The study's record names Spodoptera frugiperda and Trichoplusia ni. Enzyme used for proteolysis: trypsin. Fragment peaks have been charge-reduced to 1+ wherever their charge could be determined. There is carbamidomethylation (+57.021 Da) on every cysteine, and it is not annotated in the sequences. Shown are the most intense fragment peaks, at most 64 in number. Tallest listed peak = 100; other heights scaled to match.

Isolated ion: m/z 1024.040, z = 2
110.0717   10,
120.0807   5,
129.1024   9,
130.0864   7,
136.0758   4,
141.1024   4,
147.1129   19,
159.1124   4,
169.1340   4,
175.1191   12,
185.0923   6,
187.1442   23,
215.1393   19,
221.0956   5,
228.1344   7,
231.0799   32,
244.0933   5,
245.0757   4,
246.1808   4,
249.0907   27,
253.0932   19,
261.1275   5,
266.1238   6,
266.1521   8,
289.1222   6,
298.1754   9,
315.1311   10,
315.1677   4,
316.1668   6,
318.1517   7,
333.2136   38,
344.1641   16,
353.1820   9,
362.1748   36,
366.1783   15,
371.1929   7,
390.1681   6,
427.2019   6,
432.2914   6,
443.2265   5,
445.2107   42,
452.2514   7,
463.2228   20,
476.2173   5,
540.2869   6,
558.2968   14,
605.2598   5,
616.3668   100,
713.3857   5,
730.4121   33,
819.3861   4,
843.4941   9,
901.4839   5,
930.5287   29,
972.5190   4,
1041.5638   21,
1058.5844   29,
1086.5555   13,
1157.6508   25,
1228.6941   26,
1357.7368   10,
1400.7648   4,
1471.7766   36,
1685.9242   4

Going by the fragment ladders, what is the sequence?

For precursor m/z 1024.040 and charge 2+: neutral mass 2046.065 Da.

y series from the C-terminal end, starting value H2O + H+ (19.018):
y1 147.1129: +128.0951 = K
y2 246.1808: +99.0679 = V
y3 333.2136: +87.0328 = S
y ion 616.3668: +283.1532 = a gap that this step does not resolve
y ion 730.4121: +114.0453 = N
y ion 843.4941: +113.0820 = L/I
y ion 930.5287: +87.0346 = S
y ion 1058.5844: +128.0557 = Q
y ion 1157.6508: +99.0664 = V
y ion 1228.6941: +71.0433 = A
y ion 1357.7368: +129.0427 = E
y ion 1471.7766: +114.0398 = N
Difference between MH+ and the last y ion: 575.30 = a gap that this step does not resolve

b series, read from the N-terminus, starting from a proton (1.007):
b2 215.1393: +214.1320 = maybe L/I + T; order not shown
b3 362.1748: +147.0355 = M(+15.99)
b4 463.2228: +101.0480 = T
b ion 819.3861: +356.1633 = a gap that this step does not resolve

Given the precursor mass, the b ion at 463.2228 and the y ion at 1471.7766 break bonds that are 113.08 apart: L/I

So far the sequence reads <214.1320>M[Oxidation]TLNEAVQSLN<283.1532>SVK, with masses in place of the unread parts. Any L could be I.

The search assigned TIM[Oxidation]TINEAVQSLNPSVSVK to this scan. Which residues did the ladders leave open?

Gap 214.1320 -> TI (214.132)
Gap 283.1532 -> PSV (283.153)
The whole peptide comes to 2046.067 Da, against 2046.065 measured.

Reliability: near certain, 99%
Peak labels: 147.1129 y1+ | 246.1808 y2+ | 333.2136 y3+ | 616.3668 y6+ | 730.4121 y7+ | 843.4941 y8+ | 930.5287 y9+ | 1058.5844 y10+ | 1157.6508 y11+ | 1228.6941 y12+ | 1357.7368 y13+ | 1471.7766 y14+ | 215.1393 b2+ | 362.1748 b3+ | 463.2228 b4+ | 819.3861 b7+ | 129.1024 y1-H2O+ | 130.0864 y1-NH3+ | 713.3857 y7-NH3+ | 1041.5638 y10-NH3+ | 298.1754 b3-CH4SO+ | 344.1641 b3-H2O+ | 445.2107 b4-H2O+ | 558.2968 b5-H2O+ | 187.1442 a2+ | 185.0923 internal PS | 221.0956 internal M[Oxidation]T-CO | 228.1344 internal IN | 231.0799 internal M[Oxidation]T-H2O | 244.0933 internal NE | 249.0907 internal M[Oxidation]T | 261.1275 internal IM[Oxidation] | 315.1311 internal NEA | 315.1677 internal VQS | 371.1929 internal PSVS | 443.2265 internal QSLN | 476.2173 internal M[Oxidation]TIN